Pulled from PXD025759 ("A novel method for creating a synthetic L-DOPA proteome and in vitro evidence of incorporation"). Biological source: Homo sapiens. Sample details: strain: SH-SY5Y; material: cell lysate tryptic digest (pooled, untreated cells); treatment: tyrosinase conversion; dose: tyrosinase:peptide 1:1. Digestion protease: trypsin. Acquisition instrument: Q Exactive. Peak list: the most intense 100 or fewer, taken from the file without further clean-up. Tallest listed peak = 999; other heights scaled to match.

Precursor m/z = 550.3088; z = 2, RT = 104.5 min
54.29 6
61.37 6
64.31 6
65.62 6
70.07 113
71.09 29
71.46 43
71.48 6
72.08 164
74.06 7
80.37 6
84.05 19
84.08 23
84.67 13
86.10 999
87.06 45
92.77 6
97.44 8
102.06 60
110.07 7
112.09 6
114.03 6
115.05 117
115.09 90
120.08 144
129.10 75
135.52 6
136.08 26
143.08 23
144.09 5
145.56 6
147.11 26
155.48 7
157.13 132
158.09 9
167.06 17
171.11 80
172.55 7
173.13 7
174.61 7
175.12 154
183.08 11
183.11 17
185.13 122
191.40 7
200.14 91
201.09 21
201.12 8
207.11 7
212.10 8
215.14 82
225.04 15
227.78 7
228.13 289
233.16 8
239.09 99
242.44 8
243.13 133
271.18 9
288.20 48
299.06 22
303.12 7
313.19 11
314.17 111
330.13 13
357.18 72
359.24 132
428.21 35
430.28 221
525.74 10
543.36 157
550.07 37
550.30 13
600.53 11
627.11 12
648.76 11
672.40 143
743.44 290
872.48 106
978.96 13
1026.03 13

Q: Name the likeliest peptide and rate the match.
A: [+43.0058]-ALEAELAALR
ID confidence: 0.85
Not ruled out: none in contention

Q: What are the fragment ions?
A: immonium E-18 = 84.05, immonium L/I = 86.10, a1 = 87.06, immonium E = 102.06, immonium R-17 = 112.09, b1 = 115.05, int. AA-28 = 115.09, int. AA = 143.08, int. AA+i = 144.09, int. LA-28 = 157.13, y1-17 = 158.09, y1 = 175.12, int. EA-18 = 183.08, int. LA = 185.13, a2 = 200.14, int. EA = 201.09, int. LE-28 = 215.14, b2 = 228.13, int. LE = 243.13, y2-17 = 271.18, y2 = 288.20, int. LEA = 314.17, int. EAE = 330.13, b3 = 357.18, y3 = 359.24, b4 = 428.21, y4 = 430.28, y5 = 543.36, y6 = 672.40, y7 = 743.44, y8 = 872.48

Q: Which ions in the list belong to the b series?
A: b1, b2, b3 and b4.

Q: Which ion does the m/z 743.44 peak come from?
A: At m/z 743.44: y7, corresponding to the last 7 residues (AELAALR), charge 1+.

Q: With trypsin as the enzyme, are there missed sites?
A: It has none.